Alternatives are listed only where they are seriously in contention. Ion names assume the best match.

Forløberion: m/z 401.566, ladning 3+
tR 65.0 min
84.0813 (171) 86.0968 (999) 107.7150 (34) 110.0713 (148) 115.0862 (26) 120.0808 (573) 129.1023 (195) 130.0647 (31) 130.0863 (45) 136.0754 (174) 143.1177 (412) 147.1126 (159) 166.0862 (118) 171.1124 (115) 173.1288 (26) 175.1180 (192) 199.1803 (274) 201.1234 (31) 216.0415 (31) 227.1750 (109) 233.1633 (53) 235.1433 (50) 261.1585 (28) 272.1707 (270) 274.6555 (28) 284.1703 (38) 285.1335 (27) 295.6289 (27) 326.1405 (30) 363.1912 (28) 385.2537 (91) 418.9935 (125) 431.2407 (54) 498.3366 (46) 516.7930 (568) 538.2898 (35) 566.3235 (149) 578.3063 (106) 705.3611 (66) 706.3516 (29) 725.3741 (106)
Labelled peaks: 175.1180 -> y1, 272.1707 -> y2, 385.2537 -> y3, 498.3366 -> y4, 516.7930 -> y9²⁺, 566.3235 -> y10²⁺, 171.1124 -> b2, 705.3611 -> b7, 143.1177 -> a2, 199.1803 -> int(II-CO), 227.1750 -> int(II), 86.0968 -> Imm-L/I
Call: AVAQALEIIPR with a sodium ion in place of a proton (+21.982 Da) (unlocalised), 0.90
Species: Nasonia vitripennis

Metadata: This sample is of Nasonia vitripennis origin. The digestion used trypsin. Spectra were acquired on Q Exactive HF.